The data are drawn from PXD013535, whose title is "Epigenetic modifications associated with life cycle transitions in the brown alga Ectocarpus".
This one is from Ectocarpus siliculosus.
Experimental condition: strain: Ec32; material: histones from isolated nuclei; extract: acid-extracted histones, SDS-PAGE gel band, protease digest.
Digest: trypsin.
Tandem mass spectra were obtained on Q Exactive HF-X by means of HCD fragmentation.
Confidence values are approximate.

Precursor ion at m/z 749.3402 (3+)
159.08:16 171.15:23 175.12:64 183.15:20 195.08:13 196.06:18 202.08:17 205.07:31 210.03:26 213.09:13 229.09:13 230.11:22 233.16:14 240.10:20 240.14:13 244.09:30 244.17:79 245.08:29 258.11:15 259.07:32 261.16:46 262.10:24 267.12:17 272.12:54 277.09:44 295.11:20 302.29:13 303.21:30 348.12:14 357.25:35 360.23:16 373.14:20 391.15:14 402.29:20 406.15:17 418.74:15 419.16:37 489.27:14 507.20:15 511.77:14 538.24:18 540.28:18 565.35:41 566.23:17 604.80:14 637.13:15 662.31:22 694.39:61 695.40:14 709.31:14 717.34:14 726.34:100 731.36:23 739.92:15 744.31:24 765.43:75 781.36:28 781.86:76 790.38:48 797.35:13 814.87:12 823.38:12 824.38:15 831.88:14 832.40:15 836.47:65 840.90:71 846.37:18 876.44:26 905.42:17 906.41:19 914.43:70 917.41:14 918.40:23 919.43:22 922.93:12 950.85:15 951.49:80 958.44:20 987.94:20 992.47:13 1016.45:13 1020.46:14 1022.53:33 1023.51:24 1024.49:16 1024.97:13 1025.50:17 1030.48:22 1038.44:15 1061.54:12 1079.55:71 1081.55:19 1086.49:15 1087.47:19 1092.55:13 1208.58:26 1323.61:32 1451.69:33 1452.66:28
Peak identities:
y_1+: 175.12
TQ internal: 230.11
EGA-H2O internal: 240.10
GAD internal: 244.09
DE internal: 245.08
EGA internal: 258.11
EM(+15.99)-H2O internal: 259.07
M(+15.99)F-CO internal: 267.12
b_3+: 272.12
EM(+15.99) internal: 277.09
M(+15.99)F internal: 295.11
y_2+: 303.21
AEM(+15.99) internal: 348.12
GADE internal: 373.14
y_3+: 402.29
y_7++: 418.74
b_4+: 419.16
y_9++: 511.77
a_5+: 538.24
y_10++: 540.28
y_4+: 565.35
b_5+: 566.23
y_11++: 604.80
y_12++: 662.31
y_5+: 694.39
y_14-H2O++: 717.34
y_14++: 726.34
y_6+: 765.43
y_15-H2O++: 781.36
y_15-NH3++: 781.86
y_15++: 790.38
y_7+: 836.47
y_16++: 840.90
y_17-H2O++: 905.42
y_17++: 914.43
y_8+: 951.49
y_18++: 987.94
y_9+: 1022.53
y_10-H2O+: 1061.54
y_10+: 1079.55
y_11+: 1208.58
y_12+: 1323.61
y_14+: 1451.69
Potential peptides:
* AAEM(+15.99)FTQGADEGADAAEYVKR (confident, 99%)
Mods: oxidation on M4; Molecular formula: C94H144N26O36S; Calculated monoisotopic mass: 2244.9957 Da; Explained intensity: 59%; Cleavages seen: 17 of 20; Protein's organism: Ectocarpus siliculosus; Order taken from the database: A1-E3, G8-A9